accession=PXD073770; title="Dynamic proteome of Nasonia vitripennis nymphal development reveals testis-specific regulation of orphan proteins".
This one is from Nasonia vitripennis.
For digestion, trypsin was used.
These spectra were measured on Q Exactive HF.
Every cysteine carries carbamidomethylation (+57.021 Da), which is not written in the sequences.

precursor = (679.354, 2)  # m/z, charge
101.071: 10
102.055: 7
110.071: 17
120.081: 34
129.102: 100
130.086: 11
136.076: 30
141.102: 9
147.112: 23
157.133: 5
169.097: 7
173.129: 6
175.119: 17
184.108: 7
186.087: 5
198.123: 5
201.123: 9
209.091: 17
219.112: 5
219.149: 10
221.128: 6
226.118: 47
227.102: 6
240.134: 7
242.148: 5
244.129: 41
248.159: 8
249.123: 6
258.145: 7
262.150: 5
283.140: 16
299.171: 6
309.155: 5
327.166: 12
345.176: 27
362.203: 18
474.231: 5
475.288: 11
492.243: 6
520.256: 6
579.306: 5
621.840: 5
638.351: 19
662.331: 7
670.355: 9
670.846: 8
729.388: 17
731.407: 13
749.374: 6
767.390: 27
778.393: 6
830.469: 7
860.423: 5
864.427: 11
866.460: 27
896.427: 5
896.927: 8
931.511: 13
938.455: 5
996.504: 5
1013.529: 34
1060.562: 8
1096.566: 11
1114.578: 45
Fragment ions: y1 = 147.11 | y2 = 248.16 | y3 = 362.20 | y4 = 475.29 | y5 = 638.35 | y6 = 767.39 | y7 = 866.46 | y8 = 1013.53 | y9 = 1114.58 | y10^2+ = 621.84 | b2 = 244.13 | b3 = 345.18 | b4 = 492.24 | b8 = 996.50 | y1-H2O = 129.10 | y1-NH3 = 130.09 | y9-H2O = 1096.57 | b2-H2O = 226.12 | b2-NH3 = 227.10 | b3-H2O = 327.17 | b4-H2O = 474.23 | prec-NH3^2+ = 670.85 | TF-CO internal = 221.13 | TF internal = 249.12 | imm E = 102.06 | imm F = 120.08 | imm Y = 136.08
Possible sequences:
  DKTFVEYLNTK | very strong, 99%
Theoretical neutral mass: 1356.6925 Da; Bonds covered: 10 of 10; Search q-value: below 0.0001; Protein match: Rab proteins geranylgeranyltransferase component A (100116455, A0A7M7G2A1); Taxon: Nasonia vitripennis; Residues the ladder does not order: none